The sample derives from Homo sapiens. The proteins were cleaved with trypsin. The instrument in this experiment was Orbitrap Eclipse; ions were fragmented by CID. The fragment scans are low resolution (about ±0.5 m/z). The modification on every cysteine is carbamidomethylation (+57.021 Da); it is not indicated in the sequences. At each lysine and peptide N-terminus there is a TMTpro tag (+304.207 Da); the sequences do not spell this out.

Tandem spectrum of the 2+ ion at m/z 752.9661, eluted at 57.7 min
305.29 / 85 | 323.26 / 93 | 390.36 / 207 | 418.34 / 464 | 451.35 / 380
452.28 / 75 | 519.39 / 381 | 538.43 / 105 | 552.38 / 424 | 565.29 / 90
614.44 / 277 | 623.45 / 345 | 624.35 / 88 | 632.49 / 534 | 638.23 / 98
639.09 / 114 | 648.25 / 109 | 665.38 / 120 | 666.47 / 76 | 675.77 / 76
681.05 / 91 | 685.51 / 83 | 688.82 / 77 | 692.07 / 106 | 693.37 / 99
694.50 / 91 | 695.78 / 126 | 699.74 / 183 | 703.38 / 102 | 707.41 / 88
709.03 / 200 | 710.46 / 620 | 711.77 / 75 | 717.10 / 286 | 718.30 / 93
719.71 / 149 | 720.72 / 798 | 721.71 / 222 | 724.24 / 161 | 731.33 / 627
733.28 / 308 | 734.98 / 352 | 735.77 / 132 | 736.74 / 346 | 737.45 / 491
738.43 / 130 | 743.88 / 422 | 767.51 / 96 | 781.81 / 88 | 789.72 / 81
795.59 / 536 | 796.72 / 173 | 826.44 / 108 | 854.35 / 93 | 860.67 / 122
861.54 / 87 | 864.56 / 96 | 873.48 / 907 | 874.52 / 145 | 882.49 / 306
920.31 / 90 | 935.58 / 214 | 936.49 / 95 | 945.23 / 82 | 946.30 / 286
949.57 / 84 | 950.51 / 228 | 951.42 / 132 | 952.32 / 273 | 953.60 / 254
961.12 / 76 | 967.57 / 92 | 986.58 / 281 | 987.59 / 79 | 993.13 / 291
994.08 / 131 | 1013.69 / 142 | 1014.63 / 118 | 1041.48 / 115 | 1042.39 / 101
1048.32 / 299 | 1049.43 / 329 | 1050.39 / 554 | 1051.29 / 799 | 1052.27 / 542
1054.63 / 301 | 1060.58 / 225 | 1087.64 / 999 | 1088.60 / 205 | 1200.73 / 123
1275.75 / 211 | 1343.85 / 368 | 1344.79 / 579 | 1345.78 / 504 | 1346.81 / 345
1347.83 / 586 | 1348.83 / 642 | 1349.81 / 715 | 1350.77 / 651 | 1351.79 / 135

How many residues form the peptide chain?
8 amino acid residues.

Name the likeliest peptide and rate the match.
LTIYSATK
Match confidence: 0.99

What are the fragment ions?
[(451.35, "y1 +K"), (552.38, "y2 +T"), (623.45, "y3 +A"), (710.46, "y4 +S"), (873.48, "y5 +Y"), (986.58, "y6 +I"), (1087.64, "y7 +T"), (418.34, "b1 +L"), (519.39, "b2 +T"), (632.49, "b3 +I"), (795.59, "b4 +Y"), (882.49, "b5 +S"), (953.60, "b6 +A"), (1054.63, "b7 +T"), (614.44, "b3-H2O"), (864.56, "b5-H2O"), (935.58, "b6-H2O"), (390.36, "a1"), (767.51, "a4"), (743.88, "precursor-H2O++"), (452.28, "y1 M+1"), (624.35, "y3 M+1"), (796.72, "b4 M+1"), (874.52, "y5 M+1"), (936.49, "b6-H2O M+1"), (987.59, "y6 M+1"), (1088.60, "y7 M+1")]

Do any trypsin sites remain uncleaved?
None present.